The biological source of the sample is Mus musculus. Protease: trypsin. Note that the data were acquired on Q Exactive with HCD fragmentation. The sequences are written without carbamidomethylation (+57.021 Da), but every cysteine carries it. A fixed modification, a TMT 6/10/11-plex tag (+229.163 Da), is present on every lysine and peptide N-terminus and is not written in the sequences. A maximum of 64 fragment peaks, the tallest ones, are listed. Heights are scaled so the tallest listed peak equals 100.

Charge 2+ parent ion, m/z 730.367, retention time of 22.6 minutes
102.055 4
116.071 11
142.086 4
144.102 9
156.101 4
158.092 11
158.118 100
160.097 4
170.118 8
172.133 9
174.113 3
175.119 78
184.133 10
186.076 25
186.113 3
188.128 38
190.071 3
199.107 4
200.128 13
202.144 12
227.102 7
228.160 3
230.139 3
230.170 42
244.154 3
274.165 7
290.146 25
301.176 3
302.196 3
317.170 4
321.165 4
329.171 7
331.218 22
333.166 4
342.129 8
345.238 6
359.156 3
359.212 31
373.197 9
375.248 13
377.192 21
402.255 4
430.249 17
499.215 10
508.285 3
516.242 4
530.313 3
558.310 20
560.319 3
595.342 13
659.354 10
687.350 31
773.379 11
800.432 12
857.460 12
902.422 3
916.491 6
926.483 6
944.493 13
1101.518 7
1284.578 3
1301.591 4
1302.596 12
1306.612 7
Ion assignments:
175.12	y1+
290.15	y2+
516.24	y4+
773.38	y7+
902.42	y8+
1101.52	y10+
359.21	b1+
430.25	b2+
558.31	b3+
687.35	b4+
800.43	b5+
857.46	b6+
944.49	b7+
158.09	y1-NH3+
499.22	y4-NH3+
926.48	b7-H2O+
331.22	a1+
402.26	a2+
530.31	a3+
659.35	a4+
916.49	a7+
199.11	PE-CO internal
227.10	PE internal
342.13	PED internal
102.06	imm E
230.17	cleaved tag
Candidates:
* EAQELGSPEDR, confident
Calculated monoisotopic mass: 1458.7153 Da
Matched intensity: 50%
Bonds covered: 9 of 10
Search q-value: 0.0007
Protein: Rho guanine nucleotide exchange factor 2 (Arhgef2, Q60875)
Organism: Mus musculus
Measured neutral mass: 1458.719 Da